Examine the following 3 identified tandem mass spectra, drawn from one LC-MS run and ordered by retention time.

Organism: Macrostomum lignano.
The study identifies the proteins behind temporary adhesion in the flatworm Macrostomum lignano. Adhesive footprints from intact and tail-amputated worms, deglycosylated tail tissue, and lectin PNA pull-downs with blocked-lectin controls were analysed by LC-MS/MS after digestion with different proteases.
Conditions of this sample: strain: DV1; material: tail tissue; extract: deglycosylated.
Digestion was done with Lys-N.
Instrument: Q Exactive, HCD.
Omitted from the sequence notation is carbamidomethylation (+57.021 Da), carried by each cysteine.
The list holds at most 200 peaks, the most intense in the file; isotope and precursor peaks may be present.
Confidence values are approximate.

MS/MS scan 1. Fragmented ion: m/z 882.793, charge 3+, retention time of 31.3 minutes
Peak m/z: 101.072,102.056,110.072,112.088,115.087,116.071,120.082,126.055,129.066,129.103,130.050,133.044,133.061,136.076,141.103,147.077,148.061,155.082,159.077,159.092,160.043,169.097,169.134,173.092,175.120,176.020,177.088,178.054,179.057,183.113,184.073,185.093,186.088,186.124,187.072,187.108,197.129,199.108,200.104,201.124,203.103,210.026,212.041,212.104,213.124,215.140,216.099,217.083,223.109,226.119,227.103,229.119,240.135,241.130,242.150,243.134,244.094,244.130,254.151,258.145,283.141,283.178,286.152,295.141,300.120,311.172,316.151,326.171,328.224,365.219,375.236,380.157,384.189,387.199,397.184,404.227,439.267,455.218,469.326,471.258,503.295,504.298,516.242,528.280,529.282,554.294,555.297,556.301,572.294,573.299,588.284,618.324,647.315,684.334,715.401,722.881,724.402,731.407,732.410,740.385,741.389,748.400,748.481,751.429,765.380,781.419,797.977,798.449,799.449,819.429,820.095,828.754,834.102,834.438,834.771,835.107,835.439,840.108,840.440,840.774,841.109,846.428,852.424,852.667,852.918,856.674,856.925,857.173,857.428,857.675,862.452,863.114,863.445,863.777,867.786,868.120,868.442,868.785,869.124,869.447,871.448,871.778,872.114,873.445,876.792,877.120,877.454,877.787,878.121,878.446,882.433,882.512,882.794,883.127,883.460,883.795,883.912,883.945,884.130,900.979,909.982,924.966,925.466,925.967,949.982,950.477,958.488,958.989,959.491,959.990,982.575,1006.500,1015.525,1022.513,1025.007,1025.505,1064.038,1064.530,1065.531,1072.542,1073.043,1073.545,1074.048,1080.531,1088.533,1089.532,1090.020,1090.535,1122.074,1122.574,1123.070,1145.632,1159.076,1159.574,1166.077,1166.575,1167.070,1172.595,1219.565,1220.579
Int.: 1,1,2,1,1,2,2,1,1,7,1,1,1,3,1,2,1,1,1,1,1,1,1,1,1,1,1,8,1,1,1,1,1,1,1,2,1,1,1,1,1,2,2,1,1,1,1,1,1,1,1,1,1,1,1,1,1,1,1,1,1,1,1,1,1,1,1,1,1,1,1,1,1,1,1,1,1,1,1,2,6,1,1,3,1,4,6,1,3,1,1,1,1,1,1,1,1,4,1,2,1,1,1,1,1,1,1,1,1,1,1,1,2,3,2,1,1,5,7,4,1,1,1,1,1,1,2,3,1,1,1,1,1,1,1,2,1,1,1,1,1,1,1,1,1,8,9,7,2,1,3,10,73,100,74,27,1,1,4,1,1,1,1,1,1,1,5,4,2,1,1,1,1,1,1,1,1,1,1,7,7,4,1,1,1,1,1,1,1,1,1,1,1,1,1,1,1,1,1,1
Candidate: KLAREAELAYQREQNDLDVTRQ
Chance of being right: 0.90
Monoisotopic mass: 2645.3521 Da
Labelled peaks: [(101.072, "imm Q"), (102.056, "imm E"), (112.088, "imm R-NH3"), (129.066, "y1-H2O"), (130.050, "y1-NH3"), (136.076, "imm Y"), (147.077, "y1"), (286.152, "y2-NH3"), (316.151, "internal-DVT"), (387.199, "y3-NH3"), (404.227, "y3"), (469.326, "b4"), (503.295, "y4"), (504.298, "y4 isotope"), (618.324, "y5"), (715.401, "b12^2"), (731.407, "y6"), (732.410, "y6 isotope"), (781.419, "b7-NH3"), (798.449, "b7"), (799.449, "b7 isotope"), (846.428, "y7"), (876.792, "parent-H2O^3"), (877.120, "parent-NH3^3"), (877.454, "parent-NH3^3 isotope"), (877.787, "parent-NH3^3 2nd isotope"), (878.121, "parent-NH3^3 3rd isotope"), (882.794, "parent^3"), (883.127, "parent^3 isotope"), (883.460, "parent^3 2nd isotope"), (883.795, "parent^3 3rd isotope"), (900.979, "b15^2"), (924.966, "y15^2"), (925.466, "y15^2 isotope"), (925.967, "y15^2 2nd isotope"), (949.982, "b16-NH3^2"), (950.477, "b16-NH3^2 isotope"), (958.488, "b16^2"), (958.989, "b16^2 isotope"), (959.491, "b16^2 2nd isotope"), (959.990, "b16^2 3rd isotope"), (982.575, "b9"), (1025.007, "y17^2"), (1025.505, "y17^2 isotope"), (1064.038, "b18-NH3^2"), (1072.542, "b18^2"), (1073.043, "b18^2 isotope"), (1073.545, "b18^2 2nd isotope"), (1074.048, "b18^2 3rd isotope"), (1080.531, "y18-H2O^2"), (1088.533, "y9"), (1089.532, "y18^2"), (1122.074, "b19^2"), (1122.574, "b19^2 isotope"), (1123.070, "b19^2 2nd isotope"), (1145.632, "b10"), (1172.595, "b20^2")]

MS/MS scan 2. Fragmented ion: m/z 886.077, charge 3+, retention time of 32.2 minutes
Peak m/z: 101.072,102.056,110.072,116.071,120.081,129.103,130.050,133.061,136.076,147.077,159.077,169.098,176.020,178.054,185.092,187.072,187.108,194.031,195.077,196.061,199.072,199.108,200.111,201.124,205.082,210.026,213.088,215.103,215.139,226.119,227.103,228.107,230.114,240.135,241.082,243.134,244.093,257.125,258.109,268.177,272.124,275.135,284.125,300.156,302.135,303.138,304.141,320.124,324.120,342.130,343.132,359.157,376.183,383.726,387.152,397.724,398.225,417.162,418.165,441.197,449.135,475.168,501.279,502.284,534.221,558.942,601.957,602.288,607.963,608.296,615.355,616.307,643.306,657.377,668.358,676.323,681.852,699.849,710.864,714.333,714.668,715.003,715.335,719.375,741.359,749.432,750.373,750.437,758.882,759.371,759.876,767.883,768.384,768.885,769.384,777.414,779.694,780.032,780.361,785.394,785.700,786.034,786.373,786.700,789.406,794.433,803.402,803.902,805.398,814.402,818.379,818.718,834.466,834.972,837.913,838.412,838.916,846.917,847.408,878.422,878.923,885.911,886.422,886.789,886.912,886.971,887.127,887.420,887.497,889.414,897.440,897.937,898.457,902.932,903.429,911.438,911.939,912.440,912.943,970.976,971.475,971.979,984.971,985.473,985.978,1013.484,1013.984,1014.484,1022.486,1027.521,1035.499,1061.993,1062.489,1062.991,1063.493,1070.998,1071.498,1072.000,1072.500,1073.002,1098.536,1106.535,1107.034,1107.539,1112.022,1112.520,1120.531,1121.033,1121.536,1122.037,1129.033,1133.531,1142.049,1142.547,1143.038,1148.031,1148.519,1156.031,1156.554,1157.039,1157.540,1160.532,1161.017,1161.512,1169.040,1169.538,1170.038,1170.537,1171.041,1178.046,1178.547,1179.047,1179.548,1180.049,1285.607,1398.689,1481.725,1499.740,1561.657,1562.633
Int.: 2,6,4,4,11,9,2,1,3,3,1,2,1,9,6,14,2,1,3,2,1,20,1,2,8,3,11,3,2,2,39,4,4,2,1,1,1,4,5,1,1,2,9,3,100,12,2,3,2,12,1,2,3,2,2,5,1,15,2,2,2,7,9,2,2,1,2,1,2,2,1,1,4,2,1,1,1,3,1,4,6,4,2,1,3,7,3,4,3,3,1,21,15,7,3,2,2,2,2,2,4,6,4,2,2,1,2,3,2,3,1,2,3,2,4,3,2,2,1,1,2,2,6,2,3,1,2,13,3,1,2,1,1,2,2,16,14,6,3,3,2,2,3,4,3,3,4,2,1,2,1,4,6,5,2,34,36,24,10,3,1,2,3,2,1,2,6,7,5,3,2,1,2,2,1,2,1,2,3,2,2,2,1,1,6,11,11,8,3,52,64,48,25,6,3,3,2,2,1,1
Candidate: KRTDRHPPCTLGDASEFGDVDPEG
Chance of being right: 0.99
Monoisotopic mass: 2655.1983 Da
Labelled peaks: [(102.056, "imm E"), (110.072, "imm H"), (120.081, "imm F"), (159.077, "internal-AS"), (185.092, "internal-DP-CO"), (187.072, "y2-H2O"), (187.108, "internal-DV-CO"), (199.108, "internal-PE-CO"), (200.111, "internal-PE-CO isotope"), (205.082, "y2"), (213.088, "internal-DP"), (215.103, "internal-DV"), (215.139, "internal-TL"), (227.103, "internal-PE"), (228.107, "internal-PE isotope"), (244.093, "internal-GDA"), (268.177, "b2-NH3"), (272.124, "internal-GDV"), (284.125, "y3-H2O"), (302.135, "y3"), (303.138, "y3 isotope"), (304.141, "y3 2nd isotope"), (320.124, "internal-FGD"), (324.120, "internal-DPE-H2O"), (342.130, "internal-DPE"), (343.132, "internal-DPE isotope"), (387.152, "internal-GDVD"), (397.724, "b6^2"), (398.225, "b6^2 isotope"), (417.162, "y4"), (418.165, "y4 isotope"), (441.197, "internal-VDPE"), (501.279, "b4"), (502.284, "b4 isotope"), (616.307, "b10-H2O^2"), (657.377, "b5"), (681.852, "b11^2"), (758.882, "b13-H2O^2"), (759.371, "b13-NH3^2"), (759.876, "b13-NH3^2 isotope"), (767.883, "b13^2"), (768.384, "b13^2 isotope"), (768.885, "b13^2 2nd isotope"), (769.384, "b13^2 3rd isotope"), (777.414, "b6-NH3"), (794.433, "b6"), (803.402, "b14^2"), (803.902, "b14^2 isotope"), (837.913, "b15-H2O^2"), (838.412, "b15-H2O^2 isotope"), (838.916, "b15-H2O^2 2nd isotope"), (846.917, "b15^2"), (902.932, "b16-NH3^2"), (903.429, "b16-NH3^2 isotope"), (911.438, "b16^2"), (911.939, "b16^2 isotope"), (912.440, "b16^2 2nd isotope"), (912.943, "b16^2 3rd isotope"), (984.971, "b17^2"), (985.473, "b17^2 isotope"), (985.978, "b17^2 2nd isotope"), (1013.484, "b18^2"), (1013.984, "b18^2 isotope"), (1014.484, "b18^2 2nd isotope"), (1061.993, "b19-H2O^2"), (1062.489, "b19-NH3^2"), (1062.991, "b19-NH3^2 isotope"), (1063.493, "b19-NH3^2 2nd isotope"), (1070.998, "b19^2"), (1071.498, "b19^2 isotope"), (1072.000, "b19^2 2nd isotope"), (1072.500, "b19^2 3rd isotope"), (1112.022, "b20-NH3^2"), (1112.520, "b20-NH3^2 isotope"), (1120.531, "b20^2"), (1121.033, "b20^2 isotope"), (1121.536, "b20^2 2nd isotope"), (1122.037, "b20^2 3rd isotope"), (1169.040, "b21-H2O^2"), (1169.538, "b21-NH3^2"), (1170.038, "b21-NH3^2 isotope"), (1170.537, "b21-NH3^2 2nd isotope"), (1171.041, "b21-NH3^2 3rd isotope"), (1178.046, "b21^2"), (1178.547, "b21^2 isotope"), (1179.047, "b21^2 2nd isotope"), (1179.548, "b21^2 3rd isotope")]

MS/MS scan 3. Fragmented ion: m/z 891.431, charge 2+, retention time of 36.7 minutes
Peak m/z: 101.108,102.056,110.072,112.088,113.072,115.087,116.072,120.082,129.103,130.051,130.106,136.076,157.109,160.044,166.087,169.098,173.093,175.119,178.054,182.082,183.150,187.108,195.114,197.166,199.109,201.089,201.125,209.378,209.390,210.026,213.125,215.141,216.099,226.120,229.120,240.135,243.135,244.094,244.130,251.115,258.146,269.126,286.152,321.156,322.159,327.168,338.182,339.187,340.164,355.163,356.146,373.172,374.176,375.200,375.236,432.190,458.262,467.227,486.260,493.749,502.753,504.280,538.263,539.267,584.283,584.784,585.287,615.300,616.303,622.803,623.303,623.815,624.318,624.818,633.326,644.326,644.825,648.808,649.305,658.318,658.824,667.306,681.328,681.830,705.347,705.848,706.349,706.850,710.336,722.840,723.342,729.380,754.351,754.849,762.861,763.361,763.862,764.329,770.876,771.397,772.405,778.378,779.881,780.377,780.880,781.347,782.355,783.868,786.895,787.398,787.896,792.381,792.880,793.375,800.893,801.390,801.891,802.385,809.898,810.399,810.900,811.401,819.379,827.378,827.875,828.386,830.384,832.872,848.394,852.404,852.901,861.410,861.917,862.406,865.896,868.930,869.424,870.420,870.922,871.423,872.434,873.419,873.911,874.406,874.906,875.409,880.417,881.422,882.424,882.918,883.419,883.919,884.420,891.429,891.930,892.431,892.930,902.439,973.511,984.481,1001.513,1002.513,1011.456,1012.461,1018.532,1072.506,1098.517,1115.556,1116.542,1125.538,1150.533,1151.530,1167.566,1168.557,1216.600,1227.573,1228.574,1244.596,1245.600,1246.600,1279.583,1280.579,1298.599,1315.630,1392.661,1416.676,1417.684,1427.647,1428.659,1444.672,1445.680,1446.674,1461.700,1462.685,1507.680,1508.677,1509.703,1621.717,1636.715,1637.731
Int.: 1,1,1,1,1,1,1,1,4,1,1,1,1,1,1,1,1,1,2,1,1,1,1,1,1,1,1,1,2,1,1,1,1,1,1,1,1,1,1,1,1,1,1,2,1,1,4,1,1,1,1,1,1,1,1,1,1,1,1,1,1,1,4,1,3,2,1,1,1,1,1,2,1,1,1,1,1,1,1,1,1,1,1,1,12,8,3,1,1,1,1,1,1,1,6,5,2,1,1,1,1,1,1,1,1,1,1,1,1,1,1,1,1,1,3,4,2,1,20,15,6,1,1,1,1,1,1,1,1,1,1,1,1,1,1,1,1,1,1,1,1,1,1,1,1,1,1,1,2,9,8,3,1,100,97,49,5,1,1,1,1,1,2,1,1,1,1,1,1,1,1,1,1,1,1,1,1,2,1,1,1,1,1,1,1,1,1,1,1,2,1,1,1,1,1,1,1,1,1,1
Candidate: KEDIERMVNEAERY
Chance of being right: 0.99
Monoisotopic mass: 1780.8414 Da
Labelled peaks: [(101.108, "a1"), (102.056, "imm E"), (112.088, "imm R-NH3"), (136.076, "imm Y"), (173.093, "internal-EA-CO"), (182.082, "y1"), (201.089, "internal-EA"), (201.125, "internal-DI-CO"), (215.141, "internal-IE-CO"), (216.099, "internal-NE-CO"), (229.120, "internal-DI"), (240.135, "b2-H2O"), (243.135, "internal-IE"), (244.094, "internal-NE"), (258.146, "b2"), (286.152, "internal-ER"), (321.156, "y2-NH3"), (322.159, "y2-NH3 isotope"), (338.182, "y2"), (339.187, "y2 isotope"), (355.163, "b3-H2O"), (356.146, "b3-NH3"), (373.172, "b3"), (374.176, "b3 isotope"), (458.262, "a4"), (467.227, "y3"), (486.260, "b4"), (538.263, "y4"), (539.267, "y4 isotope"), (584.283, "y9^2"), (584.784, "y9^2 isotope"), (585.287, "y9^2 2nd isotope"), (615.300, "b5"), (616.303, "b5 isotope"), (622.803, "b10^2"), (623.303, "b10^2 isotope"), (648.808, "y10^2"), (649.305, "y10^2 isotope"), (658.318, "b11^2"), (658.824, "b11^2 isotope"), (667.306, "y5"), (705.347, "y11^2"), (705.848, "y11^2 isotope"), (706.349, "y11^2 2nd isotope"), (706.850, "y11^2 3rd isotope"), (722.840, "b12^2"), (723.342, "b12^2 isotope"), (754.351, "y12-NH3^2"), (754.849, "y12-NH3^2 isotope"), (762.861, "y12^2"), (763.361, "y12^2 isotope"), (763.862, "y12^2 2nd isotope"), (764.329, "y6-NH3"), (771.397, "b6"), (772.405, "b6 isotope"), (781.347, "y6"), (782.355, "y6 isotope"), (792.381, "b13-NH3^2"), (792.880, "b13-NH3^2 isotope"), (793.375, "b13-NH3^2 2nd isotope"), (800.893, "b13^2"), (801.390, "b13^2 isotope"), (801.891, "b13^2 2nd isotope"), (802.385, "b13^2 3rd isotope"), (827.378, "y13^2"), (827.875, "y13^2 isotope"), (880.417, "y7"), (881.422, "y7 isotope"), (882.424, "parent-H2O^2"), (882.918, "parent-NH3^2"), (883.419, "parent-NH3^2 isotope"), (883.919, "parent-NH3^2 2nd isotope"), (884.420, "parent-NH3^2 3rd isotope"), (891.429, "parent^2"), (891.930, "parent^2 isotope"), (892.431, "parent^2 2nd isotope"), (892.930, "parent^2 3rd isotope"), (902.439, "b7"), (973.511, "a8"), (984.481, "b8-NH3"), (1001.513, "b8"), (1002.513, "b8 isotope"), (1011.456, "y8"), (1012.461, "y8 isotope"), (1098.517, "b9-NH3"), (1115.556, "b9"), (1150.533, "y9-NH3"), (1151.530, "y9-NH3 isotope"), (1167.566, "y9"), (1216.600, "a10"), (1227.573, "b10-NH3"), (1228.574, "b10-NH3 isotope"), (1244.596, "b10"), (1245.600, "b10 isotope"), (1246.600, "b10 2nd isotope"), (1279.583, "y10-NH3"), (1280.579, "y10-NH3 isotope"), (1298.599, "b11-NH3"), (1315.630, "b11"), (1392.661, "y11-NH3"), (1416.676, "a12"), (1417.684, "a12 isotope"), (1427.647, "b12-NH3"), (1428.659, "b12-NH3 isotope"), (1444.672, "b12"), (1445.680, "b12 isotope"), (1446.674, "b12 2nd isotope"), (1507.680, "y12-NH3"), (1508.677, "y12-NH3 isotope"), (1636.715, "y13-NH3"), (1637.731, "y13-NH3 isotope")]